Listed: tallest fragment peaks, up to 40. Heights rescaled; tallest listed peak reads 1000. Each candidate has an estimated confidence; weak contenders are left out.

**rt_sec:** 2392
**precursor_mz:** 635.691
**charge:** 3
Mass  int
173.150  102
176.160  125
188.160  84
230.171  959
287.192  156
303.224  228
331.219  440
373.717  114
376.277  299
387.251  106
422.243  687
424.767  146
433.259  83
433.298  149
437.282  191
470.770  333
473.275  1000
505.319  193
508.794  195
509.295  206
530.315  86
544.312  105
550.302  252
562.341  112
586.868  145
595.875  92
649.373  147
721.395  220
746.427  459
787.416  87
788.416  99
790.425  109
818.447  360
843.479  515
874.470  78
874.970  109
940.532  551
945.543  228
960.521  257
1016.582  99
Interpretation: [+229.1629]-K[+229.1629]GEGDAAPSEEK[+229.1629]
Match confidence: confident
Alternative assignments: n/a
Formula: C73[13C]12H140N17[15N]3O28
Calculated mass: 1904.0460 Da
Explained intensity: 43%
Backbone bonds with an ion: 7 of 11
Protein match: Neuromodulin (Gap43, P06837)
Species: Mus musculus
Fragment assignments:
mz,ion
473.275,b5²⁺
230.171,cleaved tag
818.447,y5
376.277,y1
960.521,y7
945.543,b5
721.395,y4
509.295,b6²⁺ iso1
508.794,b6²⁺
505.319,y2
387.251,b3²⁺
544.312,b7²⁺
1016.582,b6

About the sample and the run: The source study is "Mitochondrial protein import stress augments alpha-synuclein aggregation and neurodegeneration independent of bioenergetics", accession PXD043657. The biological source of the sample is Mus musculus. Digestion was done with trypsin. Instrument for these spectra: Orbitrap Fusion Lumos.